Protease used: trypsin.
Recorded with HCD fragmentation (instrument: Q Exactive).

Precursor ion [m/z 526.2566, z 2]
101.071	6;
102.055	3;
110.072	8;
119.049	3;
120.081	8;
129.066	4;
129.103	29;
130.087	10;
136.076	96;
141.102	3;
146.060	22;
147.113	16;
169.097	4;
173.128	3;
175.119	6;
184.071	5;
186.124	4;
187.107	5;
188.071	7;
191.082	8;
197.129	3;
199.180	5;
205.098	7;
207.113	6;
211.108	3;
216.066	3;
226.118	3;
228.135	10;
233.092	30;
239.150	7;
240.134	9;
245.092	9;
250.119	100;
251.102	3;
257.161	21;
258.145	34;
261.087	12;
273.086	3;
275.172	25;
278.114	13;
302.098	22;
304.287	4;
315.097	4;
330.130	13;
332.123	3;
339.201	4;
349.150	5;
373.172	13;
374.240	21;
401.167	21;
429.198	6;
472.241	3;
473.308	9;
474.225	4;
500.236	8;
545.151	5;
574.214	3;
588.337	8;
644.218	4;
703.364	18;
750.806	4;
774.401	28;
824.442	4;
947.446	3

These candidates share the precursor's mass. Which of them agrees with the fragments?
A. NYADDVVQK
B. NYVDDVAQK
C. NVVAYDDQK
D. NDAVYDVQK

A

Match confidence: 99%
Fragment matches:
y1	147.113
y2	275.172
y3	374.240
y4	473.308
y5	588.337
y6	703.364
y7	774.401
b2	278.114
b3	349.150
y1-H2O	129.103
y1-NH3	130.087
y2-H2O	257.161
y2-NH3	258.145
b2-NH3	261.087
b3-NH3	332.123
a2	250.119
internal VQ	228.135
internal ADD	302.098
internal DDV	330.130
internal ADDV	401.167
internal DDVV	429.198
Q immonium	101.071
Y immonium	136.076